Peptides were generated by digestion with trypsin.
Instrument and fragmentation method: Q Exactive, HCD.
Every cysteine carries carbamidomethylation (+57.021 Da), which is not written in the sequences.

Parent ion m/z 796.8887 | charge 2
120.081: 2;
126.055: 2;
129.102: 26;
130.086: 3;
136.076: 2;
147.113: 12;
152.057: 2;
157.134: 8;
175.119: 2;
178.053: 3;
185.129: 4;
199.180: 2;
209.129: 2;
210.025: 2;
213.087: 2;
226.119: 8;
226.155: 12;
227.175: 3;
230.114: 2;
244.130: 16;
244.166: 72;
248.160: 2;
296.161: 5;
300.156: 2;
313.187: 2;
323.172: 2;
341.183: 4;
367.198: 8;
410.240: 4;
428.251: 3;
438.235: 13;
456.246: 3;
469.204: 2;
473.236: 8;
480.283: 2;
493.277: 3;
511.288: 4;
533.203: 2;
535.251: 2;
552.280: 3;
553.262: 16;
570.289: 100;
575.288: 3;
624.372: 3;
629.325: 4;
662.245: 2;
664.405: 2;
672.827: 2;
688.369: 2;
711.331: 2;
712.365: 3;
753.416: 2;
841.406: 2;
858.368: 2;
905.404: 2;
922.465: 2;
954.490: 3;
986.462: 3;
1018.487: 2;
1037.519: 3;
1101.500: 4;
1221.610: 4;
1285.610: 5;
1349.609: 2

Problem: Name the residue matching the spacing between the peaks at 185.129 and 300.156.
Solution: gap=115.027; residue=aspartate (D); residue mass=115.027

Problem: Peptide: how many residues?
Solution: Number of residues: 15.

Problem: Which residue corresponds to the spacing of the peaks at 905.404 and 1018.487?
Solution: The gap amounts to 113.083; the matching residue is leucine or isoleucine (L/I) at residue mass 113.084.

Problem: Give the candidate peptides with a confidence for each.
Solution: AIDKM(ox)IEM(ox)GAAADPK
Posterior probability: 0.99

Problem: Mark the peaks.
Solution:
- y1-H2O, 129.102
- y1-NH3, 130.086
- y1, 147.113
- a2, 157.134
- b2, 185.129
- y2-H2O, 226.155
- y2, 244.166
- b3, 300.156
- y3-H2O, 341.183
- b4-H2O, 410.240
- b4, 428.251
- b5-CH4SO, 511.288
- b5, 575.288
- b6-CH4SO, 624.372
- y7, 629.325
- b6, 688.369
- y8-CH4SO, 712.365
- b7-CH4SO, 753.416
- y9-CH4SO, 841.406
- y9, 905.404
- y10-CH4SO, 954.490
- y10, 1018.487
- b13-CH4SO, 1285.610
- b13, 1349.609

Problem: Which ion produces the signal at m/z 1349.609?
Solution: Peak m/z 1349.609 -> b13: the first 13 residues (AIDKMIEMGAAAD), charge 1+.

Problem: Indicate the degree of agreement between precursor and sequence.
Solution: Calc. m/z 796.8866, error +2.7 ppm.

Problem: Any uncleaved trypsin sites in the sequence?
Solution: 1 missed, following K4.

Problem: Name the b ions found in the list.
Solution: b2, b3, b4, b5, b6 and b13.